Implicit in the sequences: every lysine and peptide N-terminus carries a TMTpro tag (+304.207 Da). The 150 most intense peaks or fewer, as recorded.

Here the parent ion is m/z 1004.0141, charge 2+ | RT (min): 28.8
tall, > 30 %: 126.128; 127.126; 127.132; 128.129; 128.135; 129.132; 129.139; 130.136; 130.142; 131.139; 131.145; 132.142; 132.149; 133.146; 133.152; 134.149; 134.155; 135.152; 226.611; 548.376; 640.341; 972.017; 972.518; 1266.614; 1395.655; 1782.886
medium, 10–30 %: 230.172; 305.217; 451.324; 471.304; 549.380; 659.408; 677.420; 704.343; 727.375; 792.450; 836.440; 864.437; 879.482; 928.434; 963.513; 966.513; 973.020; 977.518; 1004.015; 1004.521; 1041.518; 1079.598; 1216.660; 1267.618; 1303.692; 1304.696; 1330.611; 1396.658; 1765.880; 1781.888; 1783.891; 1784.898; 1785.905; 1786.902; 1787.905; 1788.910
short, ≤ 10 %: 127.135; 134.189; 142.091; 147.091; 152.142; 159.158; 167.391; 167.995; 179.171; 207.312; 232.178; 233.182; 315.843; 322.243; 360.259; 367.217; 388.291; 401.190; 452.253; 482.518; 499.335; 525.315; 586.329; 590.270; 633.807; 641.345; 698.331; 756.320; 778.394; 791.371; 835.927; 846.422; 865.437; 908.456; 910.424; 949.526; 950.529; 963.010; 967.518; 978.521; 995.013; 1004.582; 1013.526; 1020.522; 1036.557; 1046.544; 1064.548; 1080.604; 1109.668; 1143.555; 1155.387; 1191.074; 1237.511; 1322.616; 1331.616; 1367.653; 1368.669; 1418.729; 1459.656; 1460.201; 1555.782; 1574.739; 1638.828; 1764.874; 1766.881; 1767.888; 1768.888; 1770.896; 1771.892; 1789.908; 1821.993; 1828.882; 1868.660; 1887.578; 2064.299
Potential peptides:
#1 M(+15.99)HDSHLSSDEPK (99%)
Molecular formula: C72[13C]14H137N19[15N]4O29S | Calculated monoisotopic mass: 2006.0024 Da | Precursor error: +5.6 ppm | Share of listed intensity explained: 76% | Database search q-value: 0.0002 | Measured neutral mass: 2006.014 Da | Residues the ladder does not order: none
Fragment ions:
y1: 451.324
y2: 548.376
y3: 677.420
y4: 792.450
y5: 879.482
y6: 966.513
y7: 1079.598
y8: 1216.660
y9: 1303.692
y10: 1418.729
y11: 1555.782
y11^2: 778.394
b1: 452.253
b3: 704.343
b4: 791.371
b5: 928.434
b6: 1041.518
b9: 1330.611
b10: 1459.656
y3-H2O: 659.408
b2-CH4SO: 525.315
b3-CH4SO: 640.341
b4-CH4SO: 727.375
b5-CH4SO: 864.437
b5-H2O: 910.424
b6-CH4SO: 977.518
b7-CH4SO: 1064.548
b9-CH4SO: 1266.614
b10-CH4SO: 1395.655
a6: 1013.526
precursor-CH4SO^2: 972.017
precursor-H2O^2: 995.013
precursor^2: 1004.015
whole tag: 305.217
tag reporter: 126.128
tag reporter: 127.126
tag reporter: 127.132
tag reporter: 127.135
tag reporter: 128.129
tag reporter: 128.135
tag reporter: 129.132
tag reporter: 129.139
tag reporter: 130.136
tag reporter: 130.142
tag reporter: 131.139
tag reporter: 131.145
tag reporter: 132.142
tag reporter: 132.149
tag reporter: 133.146
tag reporter: 133.152
tag reporter: 134.149
tag reporter: 134.155
tag reporter: 135.152
y2 iso1: 549.380
b3-CH4SO iso1: 641.345
b5-CH4SO iso1: 865.437
y6 iso1: 967.518
precursor-CH4SO^2 iso1: 972.518
precursor-CH4SO^2 iso2: 973.020
b6-CH4SO iso1: 978.521
precursor^2 iso1: 1004.521
y7 iso1: 1080.604
b9-CH4SO iso1: 1267.618
y9 iso1: 1304.696
b9 iso1: 1331.616
b10-CH4SO iso1: 1396.658

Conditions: Organism(s): Mus musculus. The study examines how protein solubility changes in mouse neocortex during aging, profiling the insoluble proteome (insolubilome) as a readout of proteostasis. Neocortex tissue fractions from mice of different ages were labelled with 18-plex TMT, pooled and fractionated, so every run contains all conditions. The enzyme used for digestion was trypsin. Fragment spectra were generated by HCD and measured on Orbitrap Exploris 480.